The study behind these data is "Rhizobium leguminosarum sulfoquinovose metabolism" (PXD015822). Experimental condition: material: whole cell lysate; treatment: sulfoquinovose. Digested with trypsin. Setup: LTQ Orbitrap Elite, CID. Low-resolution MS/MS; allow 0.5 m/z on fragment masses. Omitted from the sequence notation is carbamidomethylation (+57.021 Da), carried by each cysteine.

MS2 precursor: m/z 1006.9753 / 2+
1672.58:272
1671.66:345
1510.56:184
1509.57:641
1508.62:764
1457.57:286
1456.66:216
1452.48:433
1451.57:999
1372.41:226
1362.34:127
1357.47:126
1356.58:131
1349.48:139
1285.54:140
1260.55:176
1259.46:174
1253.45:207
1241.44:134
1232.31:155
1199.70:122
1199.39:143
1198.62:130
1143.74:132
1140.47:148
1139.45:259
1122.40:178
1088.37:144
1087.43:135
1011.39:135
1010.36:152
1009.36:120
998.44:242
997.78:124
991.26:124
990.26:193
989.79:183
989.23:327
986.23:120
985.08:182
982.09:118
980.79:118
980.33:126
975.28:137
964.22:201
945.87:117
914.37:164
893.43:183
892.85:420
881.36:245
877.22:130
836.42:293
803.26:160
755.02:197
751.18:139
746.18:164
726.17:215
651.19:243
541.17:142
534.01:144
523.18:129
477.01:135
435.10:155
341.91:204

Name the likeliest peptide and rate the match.
PMLYGPTNEEMVTDIFR
Estimated probability: 99%

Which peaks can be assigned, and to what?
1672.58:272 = y14 isotope
1671.66:345 = y14
1510.56:184 = unassigned
1509.57:641 = y13 isotope
1508.62:764 = y13
1457.57:286 = unassigned
1456.66:216 = unassigned
1452.48:433 = y12 isotope
1451.57:999 = y12
1372.41:226 = unassigned
1362.34:127 = unassigned
1357.47:126 = unassigned
1356.58:131 = unassigned
1349.48:139 = unassigned
1285.54:140 = unassigned
1260.55:176 = unassigned
1259.46:174 = unassigned
1253.45:207 = y10
1241.44:134 = unassigned
1232.31:155 = unassigned
1199.70:122 = unassigned
1199.39:143 = unassigned
1198.62:130 = unassigned
1143.74:132 = unassigned
1140.47:148 = y9 isotope
1139.45:259 = y9
1122.40:178 = y9-NH3
1088.37:144 = unassigned
1087.43:135 = unassigned
1011.39:135 = unassigned
1010.36:152 = y8
1009.36:120 = unassigned
998.44:242 = unassigned
997.78:124 = precursor-H2O++
991.26:124 = unassigned
990.26:193 = unassigned
989.79:183 = unassigned
989.23:327 = unassigned
986.23:120 = unassigned
985.08:182 = unassigned
982.09:118 = unassigned
980.79:118 = unassigned
980.33:126 = unassigned
975.28:137 = unassigned
964.22:201 = unassigned
945.87:117 = unassigned
914.37:164 = unassigned
893.43:183 = unassigned
892.85:420 = y15++
881.36:245 = y7
877.22:130 = unassigned
836.42:293 = y14++
803.26:160 = unassigned
755.02:197 = y13++
751.18:139 = unassigned
746.18:164 = unassigned
726.17:215 = y12++
651.19:243 = y5
541.17:142 = unassigned
534.01:144 = unassigned
523.18:129 = unassigned
477.01:135 = unassigned
435.10:155 = y3
341.91:204 = unassigned

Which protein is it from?
Proline--tRNA ligase (proS, B5ZYN2, Rhizobium leguminosarum), residues 103 to 119; number of other genes with the same peptide: 1.

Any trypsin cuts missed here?
No missed sites.

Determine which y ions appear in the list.
y3, y5, y7, y8, y9, y10, y12, y13, y14 and y15.

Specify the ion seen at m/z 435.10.
That's y3 at m/z 435.10, in other words the last 3 residues (IFR), charge 1+.